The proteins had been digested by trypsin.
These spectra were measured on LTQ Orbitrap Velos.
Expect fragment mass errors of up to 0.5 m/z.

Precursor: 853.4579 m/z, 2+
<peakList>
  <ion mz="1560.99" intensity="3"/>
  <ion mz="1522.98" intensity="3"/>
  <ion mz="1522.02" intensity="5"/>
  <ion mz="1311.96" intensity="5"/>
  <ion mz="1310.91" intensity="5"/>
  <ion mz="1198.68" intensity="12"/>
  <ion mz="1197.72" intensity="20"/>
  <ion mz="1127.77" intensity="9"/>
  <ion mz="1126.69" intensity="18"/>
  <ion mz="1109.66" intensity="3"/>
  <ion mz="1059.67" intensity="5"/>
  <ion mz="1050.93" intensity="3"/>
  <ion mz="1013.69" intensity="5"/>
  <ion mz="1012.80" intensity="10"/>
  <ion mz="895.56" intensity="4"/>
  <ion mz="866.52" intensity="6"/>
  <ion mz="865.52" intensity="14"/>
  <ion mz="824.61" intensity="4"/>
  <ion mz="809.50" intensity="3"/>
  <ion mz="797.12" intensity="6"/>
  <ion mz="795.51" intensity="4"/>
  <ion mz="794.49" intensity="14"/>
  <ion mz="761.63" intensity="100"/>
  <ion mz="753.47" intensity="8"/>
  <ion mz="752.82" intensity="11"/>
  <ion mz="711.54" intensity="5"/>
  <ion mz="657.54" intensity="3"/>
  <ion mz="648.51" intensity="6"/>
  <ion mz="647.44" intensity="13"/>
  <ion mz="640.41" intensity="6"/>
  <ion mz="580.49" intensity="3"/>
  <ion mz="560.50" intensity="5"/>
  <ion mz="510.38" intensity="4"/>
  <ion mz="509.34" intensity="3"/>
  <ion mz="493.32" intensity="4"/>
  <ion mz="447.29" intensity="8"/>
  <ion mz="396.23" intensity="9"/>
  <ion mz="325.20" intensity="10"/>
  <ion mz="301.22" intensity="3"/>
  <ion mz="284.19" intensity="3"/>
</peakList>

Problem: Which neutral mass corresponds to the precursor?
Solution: Multiplying (m/z − 1.00728) by 2 gives a neutral mass of 1704.901 Da.

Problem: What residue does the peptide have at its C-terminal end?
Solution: Lysine, symbol K.

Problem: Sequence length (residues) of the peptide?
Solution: Peptide length = 15 residues.

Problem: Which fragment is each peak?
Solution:
y_2: 284.19
y_3: 447.29
y_4: 560.50
y_5: 647.44
y_6: 794.49
y_7: 865.52
y_8: 1012.80
y_9: 1126.69
y_10: 1197.72
y_11: 1310.91
y_13: 1522.02
y_13^2+: 761.63
y_14^2+: 797.12
b_4: 396.23
b_5: 509.34
b_6: 580.49
b_10: 1059.67
y_9-17: 1109.66
b_8-17: 824.61
b_9-17: 895.56
y_5 isotope: 648.51
y_6 isotope: 795.51
y_7 isotope: 866.52
y_8 isotope: 1013.69
y_9 isotope: 1127.77
y_10 isotope: 1198.68
y_11 isotope: 1311.96
y_13 isotope: 1522.98

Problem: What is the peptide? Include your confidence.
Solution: {"IAPNLANFAFSIYHK": "99%"}

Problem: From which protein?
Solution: Alpha-1-antiproteinase (P12725), residues 48 to 62 (shared; other genes: 2).

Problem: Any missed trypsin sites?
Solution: It has none.

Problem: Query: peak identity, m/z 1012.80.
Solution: The ion y_8 accounts for m/z 1012.80: the last 8 residues (FAFSIYHK), charge 1+.

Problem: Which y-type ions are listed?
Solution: y2, y3, y4, y5, y6, y7, y8, y9, y10, y11, y13 and y14.